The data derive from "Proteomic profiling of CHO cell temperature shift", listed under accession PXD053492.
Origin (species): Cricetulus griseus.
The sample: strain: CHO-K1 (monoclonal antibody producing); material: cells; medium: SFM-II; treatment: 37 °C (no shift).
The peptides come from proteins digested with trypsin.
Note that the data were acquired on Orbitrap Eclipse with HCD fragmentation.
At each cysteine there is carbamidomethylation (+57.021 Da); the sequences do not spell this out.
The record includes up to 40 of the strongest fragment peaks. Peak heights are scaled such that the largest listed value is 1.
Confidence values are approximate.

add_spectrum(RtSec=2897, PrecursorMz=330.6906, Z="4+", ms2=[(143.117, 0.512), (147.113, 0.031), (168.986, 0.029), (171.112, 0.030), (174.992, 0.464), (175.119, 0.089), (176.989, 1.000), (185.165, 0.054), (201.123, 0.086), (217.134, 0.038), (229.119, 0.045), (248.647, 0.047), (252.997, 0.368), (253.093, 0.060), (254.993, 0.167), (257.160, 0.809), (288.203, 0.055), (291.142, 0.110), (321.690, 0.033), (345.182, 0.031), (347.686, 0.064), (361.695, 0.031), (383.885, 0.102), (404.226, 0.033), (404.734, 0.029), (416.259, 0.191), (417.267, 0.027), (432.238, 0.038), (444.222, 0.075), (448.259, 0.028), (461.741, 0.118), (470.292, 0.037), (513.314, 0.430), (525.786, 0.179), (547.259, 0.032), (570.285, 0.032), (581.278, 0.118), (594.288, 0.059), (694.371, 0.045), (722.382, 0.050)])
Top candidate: GIVKDIIHDPGR (99%)
Modified residues: none | Chemical formula: C58H98N18O17 | Backbone bonds with an ion: 8 of 11 | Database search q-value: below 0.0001 | Measured neutral mass: 1318.733 Da | Residues the ladder does not order: G1-I2, D9-G11
Labelled peaks: {"143.117": "a2", "171.112": "b2", "175.119": "y1", "257.160": "b5^2+", "291.142": "y5^2+", "347.686": "y6^2+", "383.885": "y10^3+", "404.226": "y7^2+", "444.222": "y4", "461.741": "y8^2+", "525.786": "y9^2+", "581.278": "y5", "694.371": "y6"}